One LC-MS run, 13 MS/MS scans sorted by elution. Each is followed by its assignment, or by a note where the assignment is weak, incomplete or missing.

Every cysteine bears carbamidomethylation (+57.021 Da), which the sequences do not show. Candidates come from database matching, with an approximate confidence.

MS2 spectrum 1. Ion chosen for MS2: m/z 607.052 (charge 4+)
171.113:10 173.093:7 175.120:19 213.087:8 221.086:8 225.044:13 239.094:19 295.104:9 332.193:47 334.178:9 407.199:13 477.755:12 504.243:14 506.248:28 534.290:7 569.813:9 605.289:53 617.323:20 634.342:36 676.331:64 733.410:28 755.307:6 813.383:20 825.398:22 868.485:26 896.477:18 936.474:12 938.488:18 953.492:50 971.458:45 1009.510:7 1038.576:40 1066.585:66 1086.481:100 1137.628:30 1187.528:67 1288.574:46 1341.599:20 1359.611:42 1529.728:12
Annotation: {"y(3)": 332.19, "y(5)": 504.24, "y(6)": 605.29, "y(7)": 676.33, "y(8)": 813.38, "y(8)^2": 407.20, "y(10)": 971.46, "y(11)": 1086.48, "y(12)": 1187.53, "y(13)": 1288.57, "y(14)": 1359.61, "y(16)": 1529.73, "b(5)": 634.34, "b(6)": 733.41, "b(7)": 896.48, "b(8)": 953.49, "b(9)": 1066.59, "b(10)": 1137.63, "y(14)-18": 1341.60, "b(5)-17": 617.32, "b(8)-17": 936.47, "a(7)": 868.49, "internal-GL": 171.11, "internal-AT": 173.09, "internal-PD": 213.09, "internal-YGL": 334.18, "internal-HRPD": 506.25}
Peptide call: KHRPDVYGLATTN[Deamidated]GTHATGDGQK (0.99)
Mods: deamidation on N13; Molecular formula: C102H161N33O36; Monoisotopic mass: 2424.1782 Da; Share of listed intensity explained: 83%; Precursor neutral mass: 2424.179 Da

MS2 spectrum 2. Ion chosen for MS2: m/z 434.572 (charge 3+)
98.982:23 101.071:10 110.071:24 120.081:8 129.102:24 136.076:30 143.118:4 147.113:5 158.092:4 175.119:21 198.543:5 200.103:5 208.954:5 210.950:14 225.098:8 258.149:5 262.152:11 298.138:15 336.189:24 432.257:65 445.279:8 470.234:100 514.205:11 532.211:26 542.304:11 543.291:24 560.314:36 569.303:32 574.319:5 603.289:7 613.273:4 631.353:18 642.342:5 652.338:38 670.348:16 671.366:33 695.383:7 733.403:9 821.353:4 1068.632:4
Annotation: {"y(1)": 175.12, "y(2)": 262.15, "y(4)": 432.26, "y(5)": 560.31, "y(6)": 631.35, "b(4)": 470.23, "b(5)": 569.30, "b(6)": 670.35, "y(1)-17": 158.09, "y(5)-18": 542.30, "y(5)-17": 543.29, "b(6)-18": 652.34, "internal-AQ": 200.10, "Imm-Q": 101.07}
Peptide call: RTPDVTAQGLSR selected as M+1 (0.99)
Mods: none; Molecular formula: C53H93N19O19; Monoisotopic mass: 1299.6895 Da; Share of listed intensity explained: 55%; Precursor neutral mass: 1300.694 Da (M+1 peak)

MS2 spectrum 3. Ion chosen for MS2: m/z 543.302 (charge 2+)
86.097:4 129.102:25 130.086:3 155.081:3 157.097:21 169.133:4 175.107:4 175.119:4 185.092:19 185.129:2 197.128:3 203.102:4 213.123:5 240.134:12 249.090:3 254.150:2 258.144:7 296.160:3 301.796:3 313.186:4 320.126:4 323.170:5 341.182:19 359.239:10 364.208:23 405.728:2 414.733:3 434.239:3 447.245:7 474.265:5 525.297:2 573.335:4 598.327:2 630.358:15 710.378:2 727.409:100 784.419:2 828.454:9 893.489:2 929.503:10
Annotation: {"y(1)": 175.12, "y(3)": 359.24, "y(4)": 474.27, "y(5)": 573.34, "y(6)": 630.36, "y(7)": 727.41, "y(7)^2": 364.21, "y(8)": 828.45, "y(8)^2": 414.73, "y(9)": 929.50, "b(2)": 157.10, "b(3)": 258.14, "y(7)-17": 710.38, "y(8)-18^2": 405.73, "b(3)-18": 240.13, "b(4)-18": 341.18, "a(2)": 129.10, "internal-PG": 155.08, "internal-TT-28": 175.11, "internal-TT-18": 185.09, "internal-AI": 185.13, "internal-TT": 203.10, "internal-PGV": 254.15, "Imm-L/I": 86.10}
Peptide call: GVTTPGVDAIR (0.99)
Mods: none; Molecular formula: C46H80N14O16; Monoisotopic mass: 1084.5877 Da; Share of listed intensity explained: 85%; Precursor neutral mass: 1084.589 Da

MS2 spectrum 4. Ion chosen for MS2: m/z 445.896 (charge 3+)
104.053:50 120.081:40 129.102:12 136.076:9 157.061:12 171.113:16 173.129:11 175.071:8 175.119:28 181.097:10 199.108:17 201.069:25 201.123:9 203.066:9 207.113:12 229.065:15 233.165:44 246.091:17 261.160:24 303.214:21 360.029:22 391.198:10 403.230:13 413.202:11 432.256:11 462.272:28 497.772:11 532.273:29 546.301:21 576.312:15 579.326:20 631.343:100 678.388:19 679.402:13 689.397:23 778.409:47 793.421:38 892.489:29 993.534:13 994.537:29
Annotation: {"y(1)": 175.12, "y(2)": 303.21, "y(3)": 432.26, "y(4)": 579.33, "y(5)": 678.39, "y(6)": 793.42, "y(7)": 892.49, "y(8)": 993.53, "b(2)": 246.09, "b(2)-17": 229.07, "internal-PTVD": 413.20, "Imm-M": 104.05, "Imm-F": 120.08}
Peptide call: MNPTVDVFEKR (0.99)
Mods: none; Molecular formula: C58H94N16O18S; Monoisotopic mass: 1334.6653 Da; Share of listed intensity explained: 35%; Precursor neutral mass: 1334.666 Da

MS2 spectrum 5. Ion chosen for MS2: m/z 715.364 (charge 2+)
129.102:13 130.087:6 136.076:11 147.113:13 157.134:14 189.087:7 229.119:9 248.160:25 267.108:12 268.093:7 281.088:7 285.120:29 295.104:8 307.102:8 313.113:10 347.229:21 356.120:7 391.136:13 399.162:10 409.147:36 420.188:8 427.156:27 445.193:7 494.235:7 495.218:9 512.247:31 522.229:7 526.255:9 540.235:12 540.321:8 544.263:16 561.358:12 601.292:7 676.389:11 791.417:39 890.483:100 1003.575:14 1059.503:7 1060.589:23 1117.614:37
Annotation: {"y(1)": 147.11, "y(2)": 248.16, "y(3)": 347.23, "y(5)": 561.36, "y(6)": 676.39, "y(7)": 791.42, "y(8)": 890.48, "y(9)": 1003.58, "y(10)": 1060.59, "y(11)": 1117.61, "b(4)": 313.11, "b(6)": 427.16, "b(7)": 540.24, "y(1)-18": 129.10, "y(1)-17": 130.09, "b(4)-18": 295.10, "b(6)-18": 409.15, "b(7)-18": 522.23, "a(4)": 285.12, "a(6)": 399.16, "a(7)": 512.25, "internal-DDTI": 445.19}
Peptide call: AD[Dehydrated]GSGGIVDDTIVTK (0.75) or ADGS[Dehydrated]GGIVDDTIVTK (0.15)
These differ only in where the modification sits.
Precursor neutral mass: 1428.713 Da

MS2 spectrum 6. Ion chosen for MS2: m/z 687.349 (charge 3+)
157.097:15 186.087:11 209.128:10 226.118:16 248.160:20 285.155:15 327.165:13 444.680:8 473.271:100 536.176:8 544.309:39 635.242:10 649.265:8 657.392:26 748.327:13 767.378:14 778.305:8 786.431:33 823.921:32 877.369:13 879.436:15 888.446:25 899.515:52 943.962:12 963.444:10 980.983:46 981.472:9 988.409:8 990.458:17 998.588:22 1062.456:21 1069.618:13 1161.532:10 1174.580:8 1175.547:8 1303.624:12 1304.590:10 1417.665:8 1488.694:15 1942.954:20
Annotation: {"y(2)": 248.16, "y(4)": 473.27, "y(5)": 544.31, "y(6)": 657.39, "y(7)": 786.43, "y(8)": 899.52, "y(9)": 998.59, "y(10)": 1069.62, "y(14)^2": 767.38, "y(15)^2": 823.92, "y(16)^2": 888.45, "y(18)^2": 980.98, "b(2)": 157.10, "b(3)": 285.16, "b(10)": 1062.46, "y(16)-18^2": 879.44, "y(17)-17^2": 943.96, "y(18)-18": 1942.95, "internal-GQ": 186.09, "internal-PQ": 226.12, "internal-PQT": 327.17}
Peptide call: VGQELDD[Dehydrated]DHAVIEIAPQTK (0.30) or VGQELD[Dehydrated]DDHAVIEIAPQTK (0.30) or VGQELDDD[Dehydrated]HAVIEIAPQTK (0.30)
These differ only in where the modification sits.
Precursor neutral mass: 2059.025 Da

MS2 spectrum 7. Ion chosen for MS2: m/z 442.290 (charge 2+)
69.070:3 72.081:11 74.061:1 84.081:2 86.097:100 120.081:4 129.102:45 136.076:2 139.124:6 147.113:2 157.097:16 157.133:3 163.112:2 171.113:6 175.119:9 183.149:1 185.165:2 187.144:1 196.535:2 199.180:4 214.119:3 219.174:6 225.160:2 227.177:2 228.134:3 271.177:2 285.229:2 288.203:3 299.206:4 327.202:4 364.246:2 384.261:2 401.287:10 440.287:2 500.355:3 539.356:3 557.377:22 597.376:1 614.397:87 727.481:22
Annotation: {"y(1)": 175.12, "y(2)": 288.20, "y(3)": 401.29, "y(4)": 500.36, "y(5)": 557.38, "y(6)": 614.40, "y(7)": 727.48, "y(7)^2": 364.25, "b(2)": 157.10, "b(4)": 327.20, "y(2)-17": 271.18, "y(3)-17": 384.26, "y(6)-17": 597.38, "a(2)": 129.10, "a(4)": 299.21, "internal-IG": 171.11, "internal-LL-28": 199.18, "internal-GGV": 214.12, "internal-LL": 227.18, "internal-IGG": 228.13, "Imm-V": 72.08, "Imm-L/I": 86.10}
Peptide call: GVIGGVLLR (0.99)
Mods: none; Molecular formula: C40H74N12O10; Monoisotopic mass: 882.5651 Da; Share of listed intensity explained: 89%; Precursor neutral mass: 882.565 Da

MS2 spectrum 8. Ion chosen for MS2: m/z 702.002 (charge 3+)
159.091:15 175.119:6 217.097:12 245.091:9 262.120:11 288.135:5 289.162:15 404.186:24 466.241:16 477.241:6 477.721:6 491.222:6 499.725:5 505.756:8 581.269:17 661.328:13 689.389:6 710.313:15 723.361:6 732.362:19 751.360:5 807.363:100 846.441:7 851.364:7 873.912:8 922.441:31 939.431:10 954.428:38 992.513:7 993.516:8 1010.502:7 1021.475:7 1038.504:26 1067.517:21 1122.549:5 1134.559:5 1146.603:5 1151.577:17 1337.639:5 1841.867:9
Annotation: {"y(1)": 175.12, "y(2)": 289.16, "y(3)": 404.19, "y(4)": 491.22, "y(6)": 661.33, "y(7)": 732.36, "y(9)": 992.51, "y(17)": 1841.87, "b(2)": 262.12, "b(2)-17": 245.09, "y(9) 13C": 993.52}
Peptide call: FNPSVDQGHEFLAGLSDNR selected as M+1 (0.90)
Mods: none; Molecular formula: C91H135N27O31; Monoisotopic mass: 2101.9817 Da; Share of listed intensity explained: 23%; Precursor neutral mass: 2102.984 Da (M+1 peak)

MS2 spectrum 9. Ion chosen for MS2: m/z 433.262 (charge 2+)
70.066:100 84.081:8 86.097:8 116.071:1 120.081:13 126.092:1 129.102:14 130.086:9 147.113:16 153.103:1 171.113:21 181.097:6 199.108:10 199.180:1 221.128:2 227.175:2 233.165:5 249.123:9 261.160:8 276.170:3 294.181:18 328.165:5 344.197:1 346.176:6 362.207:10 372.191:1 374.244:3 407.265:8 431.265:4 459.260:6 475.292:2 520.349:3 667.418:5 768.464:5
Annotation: {"y(1)": 147.11, "y(2)": 294.18, "y(3)": 407.27, "y(4)": 520.35, "y(5)": 667.42, "y(6)": 768.46, "b(2)": 199.11, "b(3)": 346.18, "b(4)": 459.26, "y(1)-18": 129.10, "y(1)-17": 130.09, "y(2)-18": 276.17, "b(2)-18": 181.10, "b(3)-18": 328.17, "a(2)": 171.11, "a(4)": 431.27, "internal-II-28": 199.18, "internal-TF-28": 221.13, "internal-II": 227.18, "internal-FI-28": 233.17, "internal-TF": 249.12, "internal-FI": 261.16, "internal-TFI-18": 344.20, "internal-TFI": 362.21, "internal-FII": 374.24, "internal-TFII": 475.29, "Imm-P": 70.07, "Imm-K-17": 84.08, "Imm-L/I": 86.10, "Imm-F": 120.08}
Peptide call: PTFIIFK (0.99)
Mods: none; Molecular formula: C45H68N8O9; Monoisotopic mass: 864.5109 Da; Share of listed intensity explained: 98%; Precursor neutral mass: 864.509 Da

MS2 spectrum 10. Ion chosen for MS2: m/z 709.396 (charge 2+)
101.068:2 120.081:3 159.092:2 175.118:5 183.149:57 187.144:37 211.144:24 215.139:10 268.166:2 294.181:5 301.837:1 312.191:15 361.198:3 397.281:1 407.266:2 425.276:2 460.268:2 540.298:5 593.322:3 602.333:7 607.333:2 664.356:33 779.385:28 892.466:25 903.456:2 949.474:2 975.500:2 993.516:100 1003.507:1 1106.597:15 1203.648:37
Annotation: {"y(1)": 175.12, "y(2)": 361.20, "y(3)": 460.27, "y(4)": 607.33, "y(5)": 664.36, "y(6)": 779.39, "y(7)": 892.47, "y(8)": 993.52, "y(9)": 1106.60, "y(10)": 1203.65, "y(10)^2": 602.33, "b(2)": 215.14, "b(3)": 312.19, "b(4)": 425.28, "y(8)-18": 975.50, "y(10)-18^2": 593.32, "b(3)-18": 294.18, "b(4)-18": 407.27, "a(2)": 187.14, "a(4)": 397.28, "internal-IP-28": 183.15, "internal-IP": 211.14, "internal-PITLD": 540.30, "Imm-F": 120.08, "Imm-W": 159.09}
Peptide call: TIPITLDGFVWR (0.99)
Mods: none; Molecular formula: C68H104N16O17; Monoisotopic mass: 1416.7765 Da; Share of listed intensity explained: 98%; Precursor neutral mass: 1416.777 Da

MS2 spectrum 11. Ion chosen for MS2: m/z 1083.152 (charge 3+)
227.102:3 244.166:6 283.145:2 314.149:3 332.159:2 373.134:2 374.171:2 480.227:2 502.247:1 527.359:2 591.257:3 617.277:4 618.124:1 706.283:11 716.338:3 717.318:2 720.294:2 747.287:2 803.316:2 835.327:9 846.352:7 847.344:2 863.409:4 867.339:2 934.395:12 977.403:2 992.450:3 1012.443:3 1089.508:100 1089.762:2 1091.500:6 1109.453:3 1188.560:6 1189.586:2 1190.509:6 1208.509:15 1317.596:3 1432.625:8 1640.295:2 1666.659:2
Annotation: {"y(2)": 244.17, "y(4)": 502.25, "y(5)": 617.28, "y(6)": 716.34, "y(7)": 863.41, "y(8)": 992.45, "y(9)": 1089.51, "y(10)": 1188.56, "y(11)": 1317.60, "y(12)": 1432.63, "b(8)": 867.34, "b(12)": 1109.45, "b(13)": 1208.51, "b(7)-18": 720.29, "b(10)-18": 977.40, "b(13)-18": 1190.51, "internal-PE": 227.10, "internal-PSF-18": 314.15, "internal-PSF": 332.16, "internal-QDE": 373.13, "internal-PEF": 374.17}
Peptide call: EMYGSGLEGAGGVPSFM[Oxidation]QDEVPEFVDEEPK selected as M+1 (0.80) or EMYGSGLEGAGGVPSFM[Oxidation]Q[Deamidated]DEVPEFVDEEPK (0.05)
The extra dalton could be deamidation or an isotope peak.
Precursor neutral mass: 3246.434 Da (M+1 peak)

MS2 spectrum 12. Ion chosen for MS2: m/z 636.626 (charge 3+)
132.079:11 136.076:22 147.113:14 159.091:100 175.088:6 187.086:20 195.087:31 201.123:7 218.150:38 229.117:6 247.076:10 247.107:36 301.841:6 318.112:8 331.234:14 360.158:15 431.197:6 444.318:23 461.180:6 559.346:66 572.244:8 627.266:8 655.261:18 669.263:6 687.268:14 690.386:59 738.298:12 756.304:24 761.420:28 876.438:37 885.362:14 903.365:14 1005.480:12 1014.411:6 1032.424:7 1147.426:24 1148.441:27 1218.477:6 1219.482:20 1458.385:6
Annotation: {"y(1)": 147.11, "y(2)": 218.15, "y(3)": 331.23, "y(4)": 444.32, "y(5)": 559.35, "y(6)": 690.39, "y(7)": 761.42, "y(8)": 876.44, "y(9)": 1005.48, "b(3)": 461.18, "b(5)": 655.26, "b(6)": 756.30, "b(7)": 903.37, "b(8)": 1032.42, "b(9)": 1147.43, "b(10)": 1218.48, "y(2)-17": 201.12, "b(6)-18": 738.30, "b(7)-18": 885.36, "b(8)-18": 1014.41, "a(2)": 247.11, "a(5)": 627.27, "internal-GH": 195.09, "internal-DL": 229.12, "internal-MD": 247.08, "internal-DAM": 318.11, "internal-MDL": 360.16, "internal-AMDL": 431.20, "Imm-Y": 136.08, "Imm-W": 159.09}
Peptide call: [Glu->pyro-Glu]-EYWGHTFEDAMDLIAK (0.65)
Precursor neutral mass: 1906.856 Da

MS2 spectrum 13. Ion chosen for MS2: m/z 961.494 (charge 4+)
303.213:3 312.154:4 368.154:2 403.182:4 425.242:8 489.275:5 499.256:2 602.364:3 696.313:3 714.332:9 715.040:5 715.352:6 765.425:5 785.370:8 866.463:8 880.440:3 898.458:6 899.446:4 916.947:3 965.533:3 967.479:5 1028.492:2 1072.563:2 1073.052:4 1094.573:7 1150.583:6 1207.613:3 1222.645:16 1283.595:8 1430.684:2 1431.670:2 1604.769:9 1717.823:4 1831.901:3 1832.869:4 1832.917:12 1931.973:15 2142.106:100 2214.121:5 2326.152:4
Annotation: {"y(2)": 303.21, "y(4)": 489.28, "y(5)": 602.36, "y(6)": 765.43, "y(7)": 866.46, "y(8)": 965.53, "y(9)": 1094.57, "y(11)": 1222.65, "y(15)": 1604.77, "y(17)": 1832.92, "y(17)^2": 916.95, "y(18)": 1931.97, "y(20)": 2142.11, "y(22)^2": 1150.58, "b(4)": 403.18, "b(7)": 714.33, "b(8)": 785.37, "b(9)": 898.46, "b(12)": 1283.60, "b(13)": 1430.68, "b(7)-18": 696.31, "b(9)-18": 880.44, "internal-PDV": 312.15, "internal-PLVD": 425.24}
Peptide call: SLSDPDVAIEQQFISAPLVDIN[Ammonia-loss]GEVGAEVTYLGEKR (0.70)
Precursor neutral mass: 3841.947 Da

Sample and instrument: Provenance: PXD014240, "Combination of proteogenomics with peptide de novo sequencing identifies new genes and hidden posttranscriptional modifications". The sample is from Sordaria macrospora. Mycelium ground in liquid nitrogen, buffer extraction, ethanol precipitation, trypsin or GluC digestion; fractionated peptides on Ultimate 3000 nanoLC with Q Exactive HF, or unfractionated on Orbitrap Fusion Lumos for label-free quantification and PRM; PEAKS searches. The sample: strain: R19027 (wild type); genotype: wild type; genome: PRJNA391581; material: mycelium; time: 7 days; medium: BMM liquid medium; method: trypsin digestion, pH 8. Proteins were cut into peptides with trypsin.